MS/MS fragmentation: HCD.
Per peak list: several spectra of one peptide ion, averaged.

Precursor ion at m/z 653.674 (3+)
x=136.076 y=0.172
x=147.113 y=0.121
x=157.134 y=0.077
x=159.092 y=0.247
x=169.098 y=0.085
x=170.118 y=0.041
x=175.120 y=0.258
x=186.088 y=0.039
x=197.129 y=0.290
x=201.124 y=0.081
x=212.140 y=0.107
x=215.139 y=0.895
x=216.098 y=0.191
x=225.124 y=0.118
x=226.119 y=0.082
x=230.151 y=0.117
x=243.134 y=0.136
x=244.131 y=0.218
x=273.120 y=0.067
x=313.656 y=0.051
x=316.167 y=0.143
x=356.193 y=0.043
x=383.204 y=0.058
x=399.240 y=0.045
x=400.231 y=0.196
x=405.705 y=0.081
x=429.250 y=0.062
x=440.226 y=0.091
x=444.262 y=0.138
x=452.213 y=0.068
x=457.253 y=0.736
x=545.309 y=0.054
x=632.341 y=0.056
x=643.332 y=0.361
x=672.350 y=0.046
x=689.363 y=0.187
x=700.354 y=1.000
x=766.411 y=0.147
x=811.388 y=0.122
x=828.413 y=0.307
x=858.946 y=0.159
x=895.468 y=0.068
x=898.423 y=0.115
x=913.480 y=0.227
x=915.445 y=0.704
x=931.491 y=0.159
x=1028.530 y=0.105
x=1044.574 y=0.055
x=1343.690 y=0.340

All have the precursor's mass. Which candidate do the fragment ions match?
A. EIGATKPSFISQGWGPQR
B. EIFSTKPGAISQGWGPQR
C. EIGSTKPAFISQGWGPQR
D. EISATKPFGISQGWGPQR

EIGSTKPAFISQGWGPQR, listed as C. b and y ion matches: 12 for A, 12 for B, 14 for C and 12 for D.

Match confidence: almost certain
Fragment annotation:
- 700.35: y(6)
- 215.14: a(2)
- 457.25: y(4)
- 915.45: y(8)
- 643.33: y(5)
- 1343.69: y(12)
- 828.41: y(7)
- 175.12: y(1)
- 159.09: imm. W
- 913.48: b(9)-H2O
- 400.23: y(3)
- 216.10: internal-SQ
- 858.95: y(16)++
- 931.49: b(9)
- 766.41: b(8)-H2O
- 316.17: internal-PAF
- 444.26: internal-KPAF
- 243.13: b(2)
- 811.39: y(7)-NH3
- 225.12: b(2)-H2O
- 230.15: internal-TK
- 898.42: y(8)-NH3
- 212.14: internal-TK-H2O
- 1028.53: y(9)
- 440.23: y(4)-NH3
- 169.10: internal-PA
- 226.12: internal-PQ
- 201.12: internal-IS
- 273.12: internal-SQG
- 429.25: internal-PAFI
- 383.20: y(3)-NH3
- 1044.57: b(10)
- 313.66: y(5)-NH3++
- 672.35: y(12)++
- 186.09: internal-QG